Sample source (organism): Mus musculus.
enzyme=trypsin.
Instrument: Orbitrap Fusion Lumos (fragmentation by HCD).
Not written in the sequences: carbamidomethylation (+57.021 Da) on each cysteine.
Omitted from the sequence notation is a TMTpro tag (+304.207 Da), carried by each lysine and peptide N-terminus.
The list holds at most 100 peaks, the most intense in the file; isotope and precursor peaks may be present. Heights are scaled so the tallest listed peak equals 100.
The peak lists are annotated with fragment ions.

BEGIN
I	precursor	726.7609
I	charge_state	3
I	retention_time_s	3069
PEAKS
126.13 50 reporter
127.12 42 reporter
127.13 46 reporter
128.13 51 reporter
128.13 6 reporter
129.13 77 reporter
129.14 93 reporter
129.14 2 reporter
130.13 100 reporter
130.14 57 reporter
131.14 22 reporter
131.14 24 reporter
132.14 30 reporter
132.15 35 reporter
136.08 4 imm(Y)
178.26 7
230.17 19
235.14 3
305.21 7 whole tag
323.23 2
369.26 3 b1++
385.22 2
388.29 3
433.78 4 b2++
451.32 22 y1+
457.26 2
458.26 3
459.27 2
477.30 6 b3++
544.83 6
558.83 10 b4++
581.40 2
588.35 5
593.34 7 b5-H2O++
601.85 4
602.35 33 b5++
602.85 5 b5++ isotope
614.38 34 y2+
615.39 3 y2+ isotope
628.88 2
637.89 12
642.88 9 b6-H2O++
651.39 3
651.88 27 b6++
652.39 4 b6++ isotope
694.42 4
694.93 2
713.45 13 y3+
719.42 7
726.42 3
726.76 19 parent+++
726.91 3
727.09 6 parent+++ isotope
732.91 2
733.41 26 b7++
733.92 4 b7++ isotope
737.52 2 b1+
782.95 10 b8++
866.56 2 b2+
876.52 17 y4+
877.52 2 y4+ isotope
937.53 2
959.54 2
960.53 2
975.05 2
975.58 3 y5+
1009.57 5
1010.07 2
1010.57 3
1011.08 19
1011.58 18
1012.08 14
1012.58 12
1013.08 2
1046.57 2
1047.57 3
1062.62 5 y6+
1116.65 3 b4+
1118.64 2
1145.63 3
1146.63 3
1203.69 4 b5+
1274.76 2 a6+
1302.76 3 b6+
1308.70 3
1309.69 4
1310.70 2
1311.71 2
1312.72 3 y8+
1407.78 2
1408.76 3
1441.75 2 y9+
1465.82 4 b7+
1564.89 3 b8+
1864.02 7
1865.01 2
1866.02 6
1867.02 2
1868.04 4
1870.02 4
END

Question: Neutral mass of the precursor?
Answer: 2177.261 Da, from (m/z − 1.00728) × 3.

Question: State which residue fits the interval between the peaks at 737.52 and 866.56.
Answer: The gap is 129.04, which matches glutamate (E), residue mass 129.04.

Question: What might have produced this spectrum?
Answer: KESYSVYVYK
Reliability: firm, 99%
Also possible: none close

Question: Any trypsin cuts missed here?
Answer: Missed sites: 1, after K1.

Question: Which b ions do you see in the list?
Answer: b1, b2, b3, b4, b5, b6, b7 and b8.

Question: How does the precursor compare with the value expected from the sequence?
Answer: Computed m/z 726.7591, giving +2.5 ppm error.